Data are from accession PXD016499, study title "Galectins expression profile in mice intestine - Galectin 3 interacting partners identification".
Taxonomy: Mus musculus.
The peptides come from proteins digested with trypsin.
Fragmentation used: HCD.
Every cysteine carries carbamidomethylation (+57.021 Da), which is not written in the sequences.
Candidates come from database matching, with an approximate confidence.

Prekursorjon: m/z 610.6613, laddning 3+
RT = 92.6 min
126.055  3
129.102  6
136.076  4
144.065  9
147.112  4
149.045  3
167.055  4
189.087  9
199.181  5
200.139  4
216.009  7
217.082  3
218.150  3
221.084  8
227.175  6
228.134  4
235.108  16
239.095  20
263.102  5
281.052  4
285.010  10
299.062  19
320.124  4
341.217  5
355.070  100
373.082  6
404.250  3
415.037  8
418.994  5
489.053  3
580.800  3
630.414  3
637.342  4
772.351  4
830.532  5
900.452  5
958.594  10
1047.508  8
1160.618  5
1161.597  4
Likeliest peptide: DTNLLILFKEDYFAK
Probability: 0.99
Other possibilities: none found
Precursor error: +0.5 ppm; Explained intensity: 17%; Bond coverage: 8 of 14; Protein match: Lupus La protein homolog (Ssb, P32067); Residues: 177-191; Observed mass: 1828.962 Da; Order taken from the database: D1-T2, N3-L5, E10-F13
Peak labels: 129.102 is y1-H2O, 136.076 is imm Y, 147.112 is y1, 189.087 is a2, 200.139 is y2-H2O, 217.082 is b2, 218.150 is y2, 580.800 is y9^2+, 637.342 is y10^2+, 772.351 is y6, 900.452 is y7, 1047.508 is y8
Probable co-eluting peptide: DFGASLLLSGLK (2+, m/z 610.85): 263.102 is b2, 320.124 is b3, 404.250 is y4, 630.414 is y6, 830.532 is y8, 958.594 is y10